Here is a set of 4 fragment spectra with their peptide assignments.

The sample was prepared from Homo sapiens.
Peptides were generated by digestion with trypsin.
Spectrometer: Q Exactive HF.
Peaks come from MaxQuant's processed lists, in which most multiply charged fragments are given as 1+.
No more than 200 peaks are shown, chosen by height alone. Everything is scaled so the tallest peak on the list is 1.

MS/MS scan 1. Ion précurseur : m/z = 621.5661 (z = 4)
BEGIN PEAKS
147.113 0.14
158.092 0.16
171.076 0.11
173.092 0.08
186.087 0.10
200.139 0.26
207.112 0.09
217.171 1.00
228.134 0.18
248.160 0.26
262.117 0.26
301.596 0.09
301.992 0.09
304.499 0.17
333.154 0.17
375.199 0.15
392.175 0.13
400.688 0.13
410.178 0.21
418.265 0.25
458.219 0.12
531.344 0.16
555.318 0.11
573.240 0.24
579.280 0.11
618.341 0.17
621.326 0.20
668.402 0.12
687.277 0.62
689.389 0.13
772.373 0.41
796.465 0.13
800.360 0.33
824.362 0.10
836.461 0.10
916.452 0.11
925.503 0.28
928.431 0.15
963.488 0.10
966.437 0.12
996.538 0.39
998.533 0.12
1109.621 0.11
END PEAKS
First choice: SNAHYNLQNAFNLAEQHLGLTK
Confidence: very strong, 99%
Bonds covered: 14 of 21 | Protein match: Spectrin beta chain, non-erythrocytic 1 (SPTBN1, Q01082) | Organism: Homo sapiens
Labelled peaks: 687.277 = b6; 772.373 = a7; 996.538 = y9; 800.360 = b7; 925.503 = y8; 248.160 = y2; 200.139 = NL-CO internal; 262.117 = FN internal; 418.265 = y4; 573.240 = b5; 410.178 = b4; 228.134 = NL internal; 333.154 = NAF internal; 158.092 = NA-CO internal; 531.344 = y5; 375.199 = FNL internal; 928.431 = b8; 147.113 = y1; 400.688 = b7 2+; 796.465 = y7; 392.175 = b4-H2O; 668.402 = y6; 1109.621 = y10; 555.318 = y10 2+; 186.087 = NA internal

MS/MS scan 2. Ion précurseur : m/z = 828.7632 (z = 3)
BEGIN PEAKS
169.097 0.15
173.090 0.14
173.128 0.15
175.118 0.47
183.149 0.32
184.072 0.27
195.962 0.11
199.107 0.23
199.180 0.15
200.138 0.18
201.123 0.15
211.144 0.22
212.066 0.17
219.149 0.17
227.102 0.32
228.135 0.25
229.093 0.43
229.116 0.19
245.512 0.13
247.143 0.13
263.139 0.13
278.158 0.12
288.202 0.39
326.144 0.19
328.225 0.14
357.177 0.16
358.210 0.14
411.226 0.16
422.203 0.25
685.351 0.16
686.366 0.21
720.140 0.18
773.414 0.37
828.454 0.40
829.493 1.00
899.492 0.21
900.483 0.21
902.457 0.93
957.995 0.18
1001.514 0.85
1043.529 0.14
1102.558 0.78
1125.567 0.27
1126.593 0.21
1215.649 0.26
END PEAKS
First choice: NNPLFVNLNNELTVEEQVEIR
Confidence: strong, 90%
Bonds covered: 9 of 20 | Protein match: Nucleolar protein 6 (NOL6, Q9H6R4) | Organism: Homo sapiens
Labelled peaks: 902.457 = y7; 1001.514 = y8; 1102.558 = y9; 175.118 = y1; 229.093 = b2; 288.202 = y2; 773.414 = y6; 183.149 = PL-CO internal; 1215.649 = y10; 422.203 = b4-NH3; 228.135 = NL internal; 211.144 = PL internal; 229.116 = VE internal; 326.144 = b3; 200.138 = NL-CO internal; 212.066 = b2-NH3; 219.149 = FV-CO internal; 357.177 = NEL internal; 173.128 = TV-CO internal; 201.123 = TV internal; 358.210 = PLF internal; 247.143 = FV internal

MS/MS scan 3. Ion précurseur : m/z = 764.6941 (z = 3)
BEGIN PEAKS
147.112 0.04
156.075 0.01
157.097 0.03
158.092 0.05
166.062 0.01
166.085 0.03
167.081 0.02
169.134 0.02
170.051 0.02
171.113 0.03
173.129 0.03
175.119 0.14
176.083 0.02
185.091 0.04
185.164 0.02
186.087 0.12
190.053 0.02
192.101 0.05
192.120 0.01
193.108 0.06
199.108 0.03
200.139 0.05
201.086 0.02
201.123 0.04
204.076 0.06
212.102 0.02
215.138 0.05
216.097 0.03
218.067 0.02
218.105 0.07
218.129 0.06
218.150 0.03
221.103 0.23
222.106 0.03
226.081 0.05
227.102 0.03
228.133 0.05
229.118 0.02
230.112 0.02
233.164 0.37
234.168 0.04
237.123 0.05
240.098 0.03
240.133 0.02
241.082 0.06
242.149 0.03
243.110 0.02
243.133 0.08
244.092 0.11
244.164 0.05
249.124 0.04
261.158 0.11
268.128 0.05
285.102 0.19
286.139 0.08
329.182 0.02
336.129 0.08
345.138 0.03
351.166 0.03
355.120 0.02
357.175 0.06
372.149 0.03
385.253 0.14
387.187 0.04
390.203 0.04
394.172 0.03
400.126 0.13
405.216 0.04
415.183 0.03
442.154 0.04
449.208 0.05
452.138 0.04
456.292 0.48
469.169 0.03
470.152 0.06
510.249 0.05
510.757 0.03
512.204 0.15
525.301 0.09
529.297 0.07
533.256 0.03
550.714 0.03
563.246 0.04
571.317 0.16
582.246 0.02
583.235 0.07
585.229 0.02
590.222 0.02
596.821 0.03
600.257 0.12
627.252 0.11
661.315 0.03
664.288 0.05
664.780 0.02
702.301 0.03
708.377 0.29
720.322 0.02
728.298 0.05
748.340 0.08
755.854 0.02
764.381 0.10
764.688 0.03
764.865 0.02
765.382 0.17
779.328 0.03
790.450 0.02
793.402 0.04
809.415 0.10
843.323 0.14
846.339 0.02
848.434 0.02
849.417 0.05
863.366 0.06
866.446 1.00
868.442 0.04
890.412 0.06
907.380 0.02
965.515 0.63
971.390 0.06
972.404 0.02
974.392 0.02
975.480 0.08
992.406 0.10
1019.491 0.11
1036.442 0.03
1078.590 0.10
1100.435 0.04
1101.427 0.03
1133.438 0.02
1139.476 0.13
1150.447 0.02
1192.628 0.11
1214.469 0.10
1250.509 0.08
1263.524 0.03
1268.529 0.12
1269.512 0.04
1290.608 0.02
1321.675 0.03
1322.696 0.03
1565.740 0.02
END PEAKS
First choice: M[Oxidation]HDLNTDQENLVGTHDAPIR
Confidence: very strong, 99%
Bonds covered: 16 of 19 | Protein match: Mitotic checkpoint protein BUB3 (BUB3, O43684) | Organism: Homo sapiens
Labelled peaks: 866.446 = y8; 965.515 = y9; 456.292 = y4; 708.377 = y6; 221.103 = b2-CH4SO; 285.102 = b2; 571.317 = y5; 175.119 = y1; 385.253 = y3; 843.323 = b7; 400.126 = b3; 627.252 = b5; 1192.628 = y11; 244.092 = DQ internal; 1078.590 = y10; 1214.469 = b10; 809.415 = y7; 336.129 = b3-CH4SO; 971.390 = b8; 357.175 = ENL internal; 728.298 = b6; 158.092 = y1-NH3; 664.288 = b11 2+; 849.417 = y8-NH3; 228.133 = LN internal; 200.139 = LN-CO internal; 201.123 = DL-CO internal; 405.216 = y7 2+; 1100.435 = b9; 372.149 = QEN internal; 550.714 = b9 2+; 216.097 = NT internal; 779.328 = b7-CH4SO; 222.106 = b2-CH4SO 13C; 764.688 = prec 3+; 345.138 = TDQ internal; 1321.675 = y12; 596.821 = y11 2+; 157.097 = VG internal; 329.182 = LNT internal; 229.118 = DL internal; 848.434 = y8-H2O

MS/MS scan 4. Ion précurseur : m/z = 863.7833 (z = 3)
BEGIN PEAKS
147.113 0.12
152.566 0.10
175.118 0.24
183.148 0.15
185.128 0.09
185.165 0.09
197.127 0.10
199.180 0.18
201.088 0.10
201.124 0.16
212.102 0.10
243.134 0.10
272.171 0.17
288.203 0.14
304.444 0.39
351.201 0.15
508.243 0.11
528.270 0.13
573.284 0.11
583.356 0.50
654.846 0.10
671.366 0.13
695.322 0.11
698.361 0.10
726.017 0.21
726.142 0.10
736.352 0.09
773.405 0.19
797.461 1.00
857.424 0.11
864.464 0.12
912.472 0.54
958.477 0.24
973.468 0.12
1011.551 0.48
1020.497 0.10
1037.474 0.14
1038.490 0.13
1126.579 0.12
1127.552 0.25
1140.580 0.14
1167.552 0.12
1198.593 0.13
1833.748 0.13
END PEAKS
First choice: KAETIQADTPALSLIAETVEDM[Oxidation]VK
Confidence: strong, 90%
Bonds covered: 9 of 23 | Protein match: Mediator of RNA polymerase II transcription subunit 1 (MED1, Q15648) | Organism: Homo sapiens
Labelled peaks: 958.477 = b9; 773.405 = y7-CH4SO; 1037.474 = y9; 671.366 = b6; 1038.490 = b10-NH3; 528.270 = b10 2+; 1126.579 = b11; 147.113 = y1; 508.243 = y4; 857.424 = b8; 573.284 = y5-CH4SO; 654.846 = b13-H2O 2+; 736.352 = y6